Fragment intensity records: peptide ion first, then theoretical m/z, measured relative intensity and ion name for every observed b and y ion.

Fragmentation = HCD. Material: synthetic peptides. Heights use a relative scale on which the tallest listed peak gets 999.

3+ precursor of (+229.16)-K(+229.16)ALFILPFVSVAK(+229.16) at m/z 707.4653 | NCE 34
1. 376.276 = 150 = y1
2. 386.278 = 50 = b3(2+)
3. 447.313 = 250 = y2
4. 459.812 = 250 = b4(2+)
5. 488.805 = 120 = y7(2+)
6. 516.354 = 509 = b5(2+)
7. 545.347 = 30 = y8(2+)
8. 546.381 = 90 = y3
9. 572.897 = 999 = b6(2+)
10. 621.423 = 40 = b7(2+)
11. 633.413 = 340 = y4
12. 694.957 = 220 = b8(2+)
13. 732.482 = 140 = y5
14. 744.491 = 90 = b9(2+)
15. 767.484 = 20 = y12(2+)
16. 788.007 = 50 = b10(2+)
17. 873.060 = 30 = b12(2+)
18. 879.550 = 60 = y6
19. 918.618 = 30 = b4
20. 976.603 = 340 = y7
21. 1031.702 = 80 = b5
22. 1089.687 = 30 = y8
23. 1144.786 = 130 = b6

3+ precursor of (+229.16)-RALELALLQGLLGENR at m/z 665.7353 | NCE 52
1. 175.119 = 370 = y1
2. 193.639 = 200 = b1(2+)
3. 229.158 = 110 = b2(2+)
4. 285.700 = 100 = b3(2+)
5. 289.162 = 310 = y2
6. 350.221 = 999 = b4(2+)
7. 386.271 = 230 = b1
8. 406.763 = 260 = b5(2+)
9. 418.204 = 20 = y3
10. 442.282 = 230 = b6(2+)
11. 457.308 = 100 = b2
12. 475.226 = 150 = y4
13. 498.824 = 30 = b7(2+)
14. 555.366 = 20 = b8(2+)
15. 570.393 = 130 = b3
16. 588.310 = 100 = y5
17. 699.435 = 799 = b4
18. 758.416 = 100 = y7
19. 812.519 = 330 = b5
20. 883.556 = 240 = b6
21. 886.474 = 30 = y8
22. 996.640 = 50 = b7
23. 999.558 = 20 = y9

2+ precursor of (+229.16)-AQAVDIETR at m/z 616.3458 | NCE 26
1. 175.119 = 230 = y1
2. 276.167 = 390 = y2
3. 301.207 = 130 = b1
4. 405.209 = 30 = y3
5. 429.266 = 80 = b2
6. 500.303 = 80 = b3
7. 518.293 = 909 = y4
8. 599.371 = 90 = b4
9. 633.320 = 70 = y5
10. 714.398 = 999 = b5
11. 732.389 = 60 = y6
12. 803.426 = 90 = y7
13. 827.482 = 140 = b6
14. 931.484 = 140 = y8
15. 956.525 = 420 = b7
16. 1057.573 = 130 = b8